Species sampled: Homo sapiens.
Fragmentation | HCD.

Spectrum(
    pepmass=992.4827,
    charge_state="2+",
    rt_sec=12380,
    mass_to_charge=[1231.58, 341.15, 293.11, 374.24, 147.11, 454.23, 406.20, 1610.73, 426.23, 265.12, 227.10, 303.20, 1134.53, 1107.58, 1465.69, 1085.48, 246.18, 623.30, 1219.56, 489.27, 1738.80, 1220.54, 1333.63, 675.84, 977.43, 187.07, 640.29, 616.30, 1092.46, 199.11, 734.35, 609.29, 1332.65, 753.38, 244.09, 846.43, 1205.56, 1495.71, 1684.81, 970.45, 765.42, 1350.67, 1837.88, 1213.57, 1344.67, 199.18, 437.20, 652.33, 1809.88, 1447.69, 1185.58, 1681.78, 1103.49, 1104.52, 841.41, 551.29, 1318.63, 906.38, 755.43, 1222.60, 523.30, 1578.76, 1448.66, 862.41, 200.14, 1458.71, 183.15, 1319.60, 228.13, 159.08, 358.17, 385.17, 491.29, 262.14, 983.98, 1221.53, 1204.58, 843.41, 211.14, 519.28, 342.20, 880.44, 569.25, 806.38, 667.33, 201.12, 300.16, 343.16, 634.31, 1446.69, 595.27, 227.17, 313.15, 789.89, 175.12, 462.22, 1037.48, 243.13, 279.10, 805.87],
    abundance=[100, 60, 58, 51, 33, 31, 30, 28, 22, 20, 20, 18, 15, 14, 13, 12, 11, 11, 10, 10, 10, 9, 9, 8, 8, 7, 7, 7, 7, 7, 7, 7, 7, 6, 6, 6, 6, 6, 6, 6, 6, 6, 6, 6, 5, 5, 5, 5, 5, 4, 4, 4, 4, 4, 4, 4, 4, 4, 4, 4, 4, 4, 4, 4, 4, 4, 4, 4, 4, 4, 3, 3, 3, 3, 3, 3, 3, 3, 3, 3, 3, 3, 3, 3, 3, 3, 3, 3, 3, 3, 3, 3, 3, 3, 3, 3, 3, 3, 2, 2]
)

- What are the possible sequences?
  YELIDQDARDLYDAGVK (prob. 0.99)

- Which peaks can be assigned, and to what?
  147.11	y1
246.18	y2
303.20	y3
374.24	y4
489.27	y5
652.33	y6
765.42	y7
880.44	y8
1107.58	y10
1222.60	y11
1350.67	y12
675.84	y12^2+
1465.69	y13
1578.76	y14
789.89	y14^2+
846.43	y15^2+
293.11	b2
406.20	b3
519.28	b4
634.31	b5
1219.56	b10
1332.65	b11
1495.71	b12
1610.73	b13
805.87	b13^2+
1681.78	b14
1738.80	b15
1333.63	y12-NH3
667.33	y12-NH3^2+
1447.69	y13-H2O
1448.66	y13-NH3
616.30	b5-H2O
265.12	a2
491.29	a4
983.98	p-NH3^2+
159.08	internal-DA-CO
187.07	internal-DA
199.18	internal-LI-CO
227.17	internal-LI
228.13	internal-AGV
243.13	internal-EL
244.09	internal-DQ
279.10	internal-YD
342.20	internal-LID
343.16	internal-DAGV

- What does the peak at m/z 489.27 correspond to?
  m/z 489.27 is labelled y5, which refers to the last 5 residues (DAGVK), charge 1+.

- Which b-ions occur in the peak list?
  b2, b3, b4, b5, b10, b11, b12, b13, b14 and b15.

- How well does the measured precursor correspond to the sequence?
  The error is -3.9 ppm, given a calculated m/z of 992.4865.